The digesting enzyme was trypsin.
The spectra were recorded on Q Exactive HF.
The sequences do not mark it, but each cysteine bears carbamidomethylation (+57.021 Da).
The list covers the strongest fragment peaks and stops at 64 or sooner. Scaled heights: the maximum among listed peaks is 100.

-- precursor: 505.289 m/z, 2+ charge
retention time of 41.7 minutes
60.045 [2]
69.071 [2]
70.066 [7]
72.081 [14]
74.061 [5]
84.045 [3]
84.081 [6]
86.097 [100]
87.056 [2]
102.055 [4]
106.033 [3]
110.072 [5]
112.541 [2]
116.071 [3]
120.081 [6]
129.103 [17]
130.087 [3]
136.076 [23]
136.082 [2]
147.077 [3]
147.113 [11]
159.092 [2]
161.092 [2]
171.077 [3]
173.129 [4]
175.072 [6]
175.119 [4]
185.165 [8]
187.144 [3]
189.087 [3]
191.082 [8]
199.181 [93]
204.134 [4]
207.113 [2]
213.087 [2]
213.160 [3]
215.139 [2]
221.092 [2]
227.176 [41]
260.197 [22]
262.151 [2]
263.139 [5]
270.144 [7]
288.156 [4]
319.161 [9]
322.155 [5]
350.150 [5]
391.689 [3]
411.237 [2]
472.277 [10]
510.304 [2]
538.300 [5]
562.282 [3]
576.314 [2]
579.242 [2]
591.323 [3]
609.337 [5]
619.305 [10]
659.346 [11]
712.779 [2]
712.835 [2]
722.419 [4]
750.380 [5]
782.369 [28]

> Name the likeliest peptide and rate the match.
SSILHPDLK
Match confidence: 99%

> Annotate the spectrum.
immonium L/I = 86.10, y2 = 260.20, y1-H2O = 129.10, y1 = 147.11, y4 = 472.28, immonium P = 70.07, b3-H2O = 270.14, immonium K-NH3 = 84.08, b2 = 175.07, immonium H = 110.07, y5 = 609.34, b5 = 538.30, b7 = 750.38, y6 = 722.42, b3 = 288.16, y1-NH3 = 130.09, a2 = 147.08, y5-H2O = 591.32, a1 = 60.05, a5 = 510.30

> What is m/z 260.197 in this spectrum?
The m/z 260.197 peak is y2, meaning the last 2 residues (LK), charge 1+.

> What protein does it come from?
Taurine catabolism dioxygenase TauD (CNAG_01542, J9VTG4), residues 146 to 154.

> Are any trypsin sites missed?
Missed sites: 0.

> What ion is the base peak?
At m/z 86.097 the ion is immonium L/I, which denotes the immonium ion of leucine or isoleucine.